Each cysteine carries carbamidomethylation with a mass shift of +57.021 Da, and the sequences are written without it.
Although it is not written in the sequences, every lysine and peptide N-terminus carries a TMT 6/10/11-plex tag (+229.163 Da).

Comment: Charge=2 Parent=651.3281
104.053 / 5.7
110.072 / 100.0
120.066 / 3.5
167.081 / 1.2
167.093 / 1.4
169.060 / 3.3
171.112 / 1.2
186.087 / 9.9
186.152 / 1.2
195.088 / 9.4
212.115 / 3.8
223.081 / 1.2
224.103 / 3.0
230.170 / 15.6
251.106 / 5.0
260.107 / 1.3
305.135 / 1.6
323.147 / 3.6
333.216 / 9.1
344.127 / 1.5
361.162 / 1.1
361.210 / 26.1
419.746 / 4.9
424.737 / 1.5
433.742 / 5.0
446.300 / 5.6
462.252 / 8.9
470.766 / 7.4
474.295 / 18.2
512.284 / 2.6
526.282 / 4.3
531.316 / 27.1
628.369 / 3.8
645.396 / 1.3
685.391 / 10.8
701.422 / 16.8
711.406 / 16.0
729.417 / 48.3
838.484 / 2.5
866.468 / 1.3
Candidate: MIGPTHGQMT (prob. 0.99)
Mods: only the fixed ones; Molecular formula: C52[13C]4H93N14[15N]O16S2; Precursor mass error: -4.2 ppm; Matched intensity: 89%; Bonds covered: 9 of 9; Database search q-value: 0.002; From protein: Tyrosine-protein kinase JAK1 (JAK1, P23458); Position in protein: 1091-1100; Organism: Homo sapiens; Residues the ladder does not order: none
Interpreted peaks: 104.053: M immonium, 110.072: H immonium, 120.066: y1, 167.093: internal HG-CO, 171.112: internal IG, 186.087: internal GQ, 195.088: internal HG, 230.170: intact tag, 251.106: y2, 260.107: internal QM, 323.147: internal HGQ, 333.216: a1, 361.210: b1, 424.737: b6-H2O^2+, 433.742: b6^2+, 446.300: a2, 462.252: b7^2+, 474.295: b2, 526.282: b8^2+, 531.316: b3, 628.369: b4, 701.422: a5, 711.406: b5-H2O, 729.417: b5, 838.484: a6, 866.468: b6

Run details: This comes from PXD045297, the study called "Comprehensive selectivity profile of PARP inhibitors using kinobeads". The sample analysed here came from Homo sapiens. Sample conditions: material: lysate mix of HEK293, K-562, HepG2 cells and placenta; method: kinobeads pull-down, TMT labelled. The peptides come from proteins digested with trypsin.